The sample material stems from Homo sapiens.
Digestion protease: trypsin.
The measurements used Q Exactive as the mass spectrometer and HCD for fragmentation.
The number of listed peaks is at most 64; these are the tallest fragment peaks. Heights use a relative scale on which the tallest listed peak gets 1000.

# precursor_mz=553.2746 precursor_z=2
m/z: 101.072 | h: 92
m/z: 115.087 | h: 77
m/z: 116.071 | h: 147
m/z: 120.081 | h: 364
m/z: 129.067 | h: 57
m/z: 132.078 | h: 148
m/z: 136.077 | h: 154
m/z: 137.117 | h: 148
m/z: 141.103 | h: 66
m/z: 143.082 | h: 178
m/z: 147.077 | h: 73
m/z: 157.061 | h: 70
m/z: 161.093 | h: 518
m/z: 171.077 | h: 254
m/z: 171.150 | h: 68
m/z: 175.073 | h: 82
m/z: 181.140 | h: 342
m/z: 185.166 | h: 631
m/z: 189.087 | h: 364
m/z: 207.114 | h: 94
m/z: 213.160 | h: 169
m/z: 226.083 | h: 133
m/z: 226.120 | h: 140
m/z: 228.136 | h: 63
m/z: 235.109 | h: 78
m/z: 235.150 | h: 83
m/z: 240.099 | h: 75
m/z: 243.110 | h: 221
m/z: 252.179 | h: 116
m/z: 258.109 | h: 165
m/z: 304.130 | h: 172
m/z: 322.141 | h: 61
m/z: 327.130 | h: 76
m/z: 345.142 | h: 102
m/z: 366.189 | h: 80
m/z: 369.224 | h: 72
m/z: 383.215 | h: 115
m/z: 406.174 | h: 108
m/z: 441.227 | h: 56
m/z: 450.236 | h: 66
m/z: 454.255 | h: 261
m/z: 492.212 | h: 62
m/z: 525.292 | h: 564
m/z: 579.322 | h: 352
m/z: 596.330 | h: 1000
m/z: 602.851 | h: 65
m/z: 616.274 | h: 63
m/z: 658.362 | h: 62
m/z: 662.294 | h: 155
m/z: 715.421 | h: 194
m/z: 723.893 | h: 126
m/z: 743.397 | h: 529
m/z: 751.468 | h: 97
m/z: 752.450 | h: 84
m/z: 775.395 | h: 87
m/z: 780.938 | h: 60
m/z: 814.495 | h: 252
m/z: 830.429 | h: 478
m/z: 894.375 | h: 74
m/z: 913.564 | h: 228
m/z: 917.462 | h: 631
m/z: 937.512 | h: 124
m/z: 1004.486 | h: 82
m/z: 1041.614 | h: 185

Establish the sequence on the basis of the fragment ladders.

Precursor (2+) at m/z 553.2746: neutral mass 1104.535 Da.

y ions in order from the C-terminus, measured from water plus a proton (19.018):
y1 181.140: +162.122 = R(+6.02)
y2 252.179: +71.039 = A
y3 383.215: +131.036 = M
y4 454.255: +71.040 = A
y5 525.292: +71.037 = A
y6 596.330: +71.038 = A
y7 743.397: +147.067 = F
y8 830.429: +87.032 = S
y9 917.462: +87.033 = S
y10 1004.486: +87.024 = S
The last y ion falls 101.06 short of MH+, which corresponds to T

The matching peptide is TSSSFAAAMAR(+6); 1104.533 Da is its calculated mass.

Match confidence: 99%
Fragment assignments: 115.087 = int(AA-CO); 120.081 = imm F; 143.082 = int(AA); 147.077 = int(SS-CO); 157.061 = int(SS-H2O); 161.093 = a2; 171.077 = b2-H2O; 175.073 = int(SS); 181.140 = y1; 189.087 = b2; 207.114 = int(SF-CO); 235.109 = int(SF); 235.150 = y2-NH3; 252.179 = y2; 258.109 = b3-H2O; 304.130 = int(SSF-H2O); 322.141 = int(SSF); 345.142 = b4-H2O; 366.189 = y3-NH3; 383.215 = y3; 454.255 = y4; 492.212 = b5-H2O; 525.292 = y5; 596.330 = y6; 743.397 = y7; 830.429 = y8; 917.462 = y9; 1004.486 = y10